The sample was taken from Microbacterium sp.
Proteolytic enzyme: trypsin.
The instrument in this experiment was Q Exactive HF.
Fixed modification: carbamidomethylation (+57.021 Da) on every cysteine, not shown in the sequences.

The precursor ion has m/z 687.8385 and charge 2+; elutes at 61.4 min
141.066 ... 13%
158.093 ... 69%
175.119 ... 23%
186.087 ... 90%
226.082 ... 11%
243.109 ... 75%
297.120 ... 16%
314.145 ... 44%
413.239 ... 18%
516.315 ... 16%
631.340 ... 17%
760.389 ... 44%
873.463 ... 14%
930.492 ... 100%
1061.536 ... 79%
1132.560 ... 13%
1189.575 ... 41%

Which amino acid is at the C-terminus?
Arginine [R].

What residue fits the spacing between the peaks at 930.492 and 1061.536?
The difference is 131.044, which corresponds to methionine (M), residue mass 131.040.

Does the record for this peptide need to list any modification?
Modifications to report: none.

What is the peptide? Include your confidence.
{"NAGAMGLEDELVR": 0.99}

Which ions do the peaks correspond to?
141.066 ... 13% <none>
158.093 ... 69% <a2>
175.119 ... 23% <y1>
186.087 ... 90% <b2>
226.082 ... 11% <b3-NH3>
243.109 ... 75% <b3>
297.120 ... 16% <b4-NH3>
314.145 ... 44% <b4>
413.239 ... 18% <none>
516.315 ... 16% <y4>
631.340 ... 17% <y5>
760.389 ... 44% <y6>
873.463 ... 14% <y7>
930.492 ... 100% <y8>
1061.536 ... 79% <y9>
1132.560 ... 13% <y10>
1189.575 ... 41% <y11>